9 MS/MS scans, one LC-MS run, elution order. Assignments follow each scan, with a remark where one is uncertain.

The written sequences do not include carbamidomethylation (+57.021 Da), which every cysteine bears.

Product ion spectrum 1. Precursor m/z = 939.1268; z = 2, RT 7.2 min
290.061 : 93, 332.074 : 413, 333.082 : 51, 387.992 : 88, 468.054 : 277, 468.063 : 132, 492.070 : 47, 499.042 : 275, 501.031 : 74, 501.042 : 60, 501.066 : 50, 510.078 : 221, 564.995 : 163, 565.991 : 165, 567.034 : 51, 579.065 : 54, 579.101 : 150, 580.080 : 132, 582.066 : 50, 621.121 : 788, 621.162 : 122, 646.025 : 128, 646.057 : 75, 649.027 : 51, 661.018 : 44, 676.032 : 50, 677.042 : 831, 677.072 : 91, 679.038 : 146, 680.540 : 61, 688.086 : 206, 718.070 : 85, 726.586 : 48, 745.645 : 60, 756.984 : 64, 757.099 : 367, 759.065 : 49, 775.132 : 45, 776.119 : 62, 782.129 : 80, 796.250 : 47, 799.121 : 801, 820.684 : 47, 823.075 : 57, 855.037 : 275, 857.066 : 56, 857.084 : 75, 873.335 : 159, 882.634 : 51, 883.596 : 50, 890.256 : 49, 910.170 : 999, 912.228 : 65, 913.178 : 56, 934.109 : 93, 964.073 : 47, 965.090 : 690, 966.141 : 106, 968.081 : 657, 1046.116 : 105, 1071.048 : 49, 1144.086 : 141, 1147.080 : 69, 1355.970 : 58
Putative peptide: none found

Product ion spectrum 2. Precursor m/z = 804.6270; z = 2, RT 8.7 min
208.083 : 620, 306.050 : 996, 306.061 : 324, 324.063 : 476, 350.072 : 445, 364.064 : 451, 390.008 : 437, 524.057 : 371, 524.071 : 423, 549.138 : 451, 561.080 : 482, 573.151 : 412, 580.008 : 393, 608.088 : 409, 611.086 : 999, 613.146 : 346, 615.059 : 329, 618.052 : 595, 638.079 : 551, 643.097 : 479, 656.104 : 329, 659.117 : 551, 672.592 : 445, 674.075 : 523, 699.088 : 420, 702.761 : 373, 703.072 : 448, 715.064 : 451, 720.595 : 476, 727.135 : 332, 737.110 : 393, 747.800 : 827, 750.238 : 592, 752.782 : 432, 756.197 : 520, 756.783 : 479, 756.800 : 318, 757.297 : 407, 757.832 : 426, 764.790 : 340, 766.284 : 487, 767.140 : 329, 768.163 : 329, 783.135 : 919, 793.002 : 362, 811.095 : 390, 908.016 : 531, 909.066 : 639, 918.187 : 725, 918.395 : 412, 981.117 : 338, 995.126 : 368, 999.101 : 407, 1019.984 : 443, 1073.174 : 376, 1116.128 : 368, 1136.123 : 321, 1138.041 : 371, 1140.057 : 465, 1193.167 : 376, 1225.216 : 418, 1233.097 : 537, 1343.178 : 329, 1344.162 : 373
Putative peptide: no confident match

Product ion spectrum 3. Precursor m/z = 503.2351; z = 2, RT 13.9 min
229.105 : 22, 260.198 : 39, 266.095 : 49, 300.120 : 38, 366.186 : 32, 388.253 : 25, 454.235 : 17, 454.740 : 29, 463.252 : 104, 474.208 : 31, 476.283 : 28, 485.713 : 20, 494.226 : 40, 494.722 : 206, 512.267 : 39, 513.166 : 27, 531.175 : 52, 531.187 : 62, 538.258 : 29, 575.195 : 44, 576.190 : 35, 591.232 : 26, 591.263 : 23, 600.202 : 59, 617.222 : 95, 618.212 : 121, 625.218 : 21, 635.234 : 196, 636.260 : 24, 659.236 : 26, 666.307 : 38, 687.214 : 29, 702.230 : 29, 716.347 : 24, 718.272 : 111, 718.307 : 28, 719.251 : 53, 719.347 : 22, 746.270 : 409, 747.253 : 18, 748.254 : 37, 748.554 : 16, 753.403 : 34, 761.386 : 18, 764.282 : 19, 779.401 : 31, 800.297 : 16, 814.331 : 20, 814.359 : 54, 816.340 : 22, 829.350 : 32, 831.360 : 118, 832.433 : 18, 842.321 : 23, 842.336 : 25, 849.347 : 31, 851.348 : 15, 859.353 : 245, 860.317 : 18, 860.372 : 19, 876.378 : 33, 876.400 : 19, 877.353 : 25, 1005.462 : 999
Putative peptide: RMY[Phospho]SQLK (90%)
Molecular formula: C40H69N12O14PS
Error: +4.2 ppm
From protein: Dynamin-binding protein (DNMBP, Q6XZF7)
Residues whose order the peaks leave open: none
Matched peaks: y2 260.198, y3 388.253, y5 718.307, y6 849.347, b3 531.175, b4 618.212, b5 746.270, b6 859.353, y6-H2O 831.360, b3-H2O 513.166, b4-H2O 600.202, b6-NH3 842.321, a5 718.272, precursor-H2O^2 494.226, precursor-NH3^2 494.722, precursor 1005.462

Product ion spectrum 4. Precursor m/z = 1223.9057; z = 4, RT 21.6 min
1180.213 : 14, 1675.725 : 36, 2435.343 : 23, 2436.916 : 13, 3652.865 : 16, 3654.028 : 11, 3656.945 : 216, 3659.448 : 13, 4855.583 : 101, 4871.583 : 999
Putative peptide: no peptide assigned

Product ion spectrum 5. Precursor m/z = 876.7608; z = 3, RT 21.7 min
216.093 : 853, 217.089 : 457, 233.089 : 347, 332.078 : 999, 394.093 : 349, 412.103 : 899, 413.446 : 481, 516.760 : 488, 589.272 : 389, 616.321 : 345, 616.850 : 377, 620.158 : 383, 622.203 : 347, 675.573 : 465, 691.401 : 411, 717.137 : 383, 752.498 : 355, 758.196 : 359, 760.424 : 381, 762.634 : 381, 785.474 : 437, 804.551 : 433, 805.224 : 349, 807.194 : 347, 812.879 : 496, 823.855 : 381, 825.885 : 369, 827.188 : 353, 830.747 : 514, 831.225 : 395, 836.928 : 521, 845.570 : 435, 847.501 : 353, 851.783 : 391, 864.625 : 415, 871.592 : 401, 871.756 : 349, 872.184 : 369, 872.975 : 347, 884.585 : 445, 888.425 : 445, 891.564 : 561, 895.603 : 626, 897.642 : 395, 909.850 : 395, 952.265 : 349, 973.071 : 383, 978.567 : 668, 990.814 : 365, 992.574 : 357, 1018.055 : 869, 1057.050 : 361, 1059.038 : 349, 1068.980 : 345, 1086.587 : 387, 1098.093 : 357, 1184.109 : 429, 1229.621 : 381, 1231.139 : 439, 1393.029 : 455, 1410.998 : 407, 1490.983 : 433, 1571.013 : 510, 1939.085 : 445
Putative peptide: not identified

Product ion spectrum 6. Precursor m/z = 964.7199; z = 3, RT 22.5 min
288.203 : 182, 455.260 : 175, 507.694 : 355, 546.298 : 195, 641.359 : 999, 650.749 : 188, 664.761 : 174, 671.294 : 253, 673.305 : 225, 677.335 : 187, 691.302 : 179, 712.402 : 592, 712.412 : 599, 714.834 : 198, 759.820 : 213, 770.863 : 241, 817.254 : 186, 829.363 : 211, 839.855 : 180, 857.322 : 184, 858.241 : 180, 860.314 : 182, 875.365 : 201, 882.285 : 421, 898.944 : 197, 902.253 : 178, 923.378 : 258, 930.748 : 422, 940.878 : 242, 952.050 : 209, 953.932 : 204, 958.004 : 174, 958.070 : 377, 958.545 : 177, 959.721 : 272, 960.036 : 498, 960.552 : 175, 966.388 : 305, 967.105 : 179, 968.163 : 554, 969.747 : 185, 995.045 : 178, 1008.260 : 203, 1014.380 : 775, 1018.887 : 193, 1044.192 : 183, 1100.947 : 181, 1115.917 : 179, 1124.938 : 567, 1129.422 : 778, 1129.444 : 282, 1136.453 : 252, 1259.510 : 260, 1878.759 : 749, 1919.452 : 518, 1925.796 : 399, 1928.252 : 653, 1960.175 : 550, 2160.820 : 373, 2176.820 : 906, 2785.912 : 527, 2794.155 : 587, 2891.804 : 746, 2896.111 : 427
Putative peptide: RGPNYTSGY[Phospho]GTNSELSNPSET[Phospho]ESER (15%); or RGPNYTSGY[Phospho]GTNSELSNPSETES[Phospho]ER (10%); or RGPNYTSGY[Phospho]GTNSELSNPS[Phospho]ETESER (10%); or RGPNY[Phospho]TSGYGTNSELSNPSET[Phospho]ESER (5%)
The site of the modification is ambiguous.
Matched peaks, assuming the first: y8 1014.380, y8^2 507.694, y11^2 664.761, b17 1878.759

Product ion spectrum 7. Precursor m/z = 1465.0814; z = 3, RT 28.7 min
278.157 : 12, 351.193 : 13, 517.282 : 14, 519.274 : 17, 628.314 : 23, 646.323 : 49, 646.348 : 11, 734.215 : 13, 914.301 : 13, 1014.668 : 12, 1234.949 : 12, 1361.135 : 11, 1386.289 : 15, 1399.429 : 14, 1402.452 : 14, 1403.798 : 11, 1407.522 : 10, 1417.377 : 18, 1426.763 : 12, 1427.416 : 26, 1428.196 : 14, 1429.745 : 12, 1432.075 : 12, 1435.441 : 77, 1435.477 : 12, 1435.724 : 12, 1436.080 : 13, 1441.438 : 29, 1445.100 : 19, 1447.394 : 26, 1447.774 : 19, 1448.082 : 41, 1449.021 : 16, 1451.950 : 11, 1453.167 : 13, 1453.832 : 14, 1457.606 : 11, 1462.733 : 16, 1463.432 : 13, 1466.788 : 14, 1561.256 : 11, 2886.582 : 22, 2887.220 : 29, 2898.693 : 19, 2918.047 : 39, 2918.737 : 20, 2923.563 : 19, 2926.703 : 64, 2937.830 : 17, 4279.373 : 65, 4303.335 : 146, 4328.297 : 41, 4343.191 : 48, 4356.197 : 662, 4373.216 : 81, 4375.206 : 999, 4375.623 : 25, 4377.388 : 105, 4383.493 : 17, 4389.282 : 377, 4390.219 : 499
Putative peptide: no confident match

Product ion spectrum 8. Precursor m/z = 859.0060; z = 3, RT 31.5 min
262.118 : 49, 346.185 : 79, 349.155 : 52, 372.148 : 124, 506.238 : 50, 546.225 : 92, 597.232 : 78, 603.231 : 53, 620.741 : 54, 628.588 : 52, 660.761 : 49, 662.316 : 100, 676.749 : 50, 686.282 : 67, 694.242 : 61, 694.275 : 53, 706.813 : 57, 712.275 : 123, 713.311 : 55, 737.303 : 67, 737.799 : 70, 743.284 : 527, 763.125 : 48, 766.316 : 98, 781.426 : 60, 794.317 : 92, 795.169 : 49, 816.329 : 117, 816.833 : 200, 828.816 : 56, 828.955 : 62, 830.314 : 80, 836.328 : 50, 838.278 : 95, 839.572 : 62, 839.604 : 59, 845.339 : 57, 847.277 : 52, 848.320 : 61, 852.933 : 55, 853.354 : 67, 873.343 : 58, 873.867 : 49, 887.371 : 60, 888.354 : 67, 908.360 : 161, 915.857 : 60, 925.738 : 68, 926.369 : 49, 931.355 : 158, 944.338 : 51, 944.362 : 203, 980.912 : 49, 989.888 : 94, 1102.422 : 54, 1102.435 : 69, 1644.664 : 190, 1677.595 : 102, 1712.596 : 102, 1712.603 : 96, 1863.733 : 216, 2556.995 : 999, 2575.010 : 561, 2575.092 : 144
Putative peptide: GFGDGYNGYGGGPGGGNFGGSPGY[Phospho]GGGR (90%)
Molecular formula: C108H144N33O40P
Error: -0.9 ppm
From protein: Heterogeneous nuclear ribonucleoproteins A2/B1 (HNRNPA2B1, P22626)
Residues whose order the peaks leave open: G1-G3, D4-Y6, N7-Y9, P13-G16, P22-Y24, G25-R28
Matched peaks: y4 346.185, y7 743.284, y7^2 372.148, y8 830.314, y10 944.362, y11^2 546.225, y12^2 603.231, y16^2 737.303, y18^2 794.317, y19 1644.664, y22^2 989.888, b3 262.118, b6 597.232, b9 931.355, b12 1102.422, y10-H2O 926.369, b7-NH3 694.242, precursor 2575.010, y16^2 isotope 737.799

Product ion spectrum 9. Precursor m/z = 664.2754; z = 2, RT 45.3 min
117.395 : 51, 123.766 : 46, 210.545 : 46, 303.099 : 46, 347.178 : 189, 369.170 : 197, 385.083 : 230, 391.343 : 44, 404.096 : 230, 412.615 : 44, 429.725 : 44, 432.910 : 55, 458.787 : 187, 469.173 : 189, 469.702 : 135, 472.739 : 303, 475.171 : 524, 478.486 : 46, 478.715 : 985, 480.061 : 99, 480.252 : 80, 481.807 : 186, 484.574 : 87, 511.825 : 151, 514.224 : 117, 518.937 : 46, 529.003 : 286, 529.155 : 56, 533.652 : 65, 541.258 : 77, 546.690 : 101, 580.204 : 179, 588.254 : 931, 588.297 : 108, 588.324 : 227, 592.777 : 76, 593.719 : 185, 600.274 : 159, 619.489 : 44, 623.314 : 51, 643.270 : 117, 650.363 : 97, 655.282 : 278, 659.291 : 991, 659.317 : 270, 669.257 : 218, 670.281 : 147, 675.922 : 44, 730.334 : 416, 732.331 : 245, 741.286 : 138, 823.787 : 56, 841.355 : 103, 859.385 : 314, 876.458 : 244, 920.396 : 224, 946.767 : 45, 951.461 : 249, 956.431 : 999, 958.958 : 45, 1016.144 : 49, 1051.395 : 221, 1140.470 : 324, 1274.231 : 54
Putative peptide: unassigned

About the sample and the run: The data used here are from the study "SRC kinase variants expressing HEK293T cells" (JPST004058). Species of origin: Homo sapiens. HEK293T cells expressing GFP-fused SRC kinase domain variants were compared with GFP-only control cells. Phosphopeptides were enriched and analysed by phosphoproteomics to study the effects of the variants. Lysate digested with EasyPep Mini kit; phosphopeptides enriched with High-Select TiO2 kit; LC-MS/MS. Conditions of this sample: strain: HEK293T; material: cell lysate; extract: TiO2 phosphopeptide enrichment. Proteins were cut into peptides with trypsin.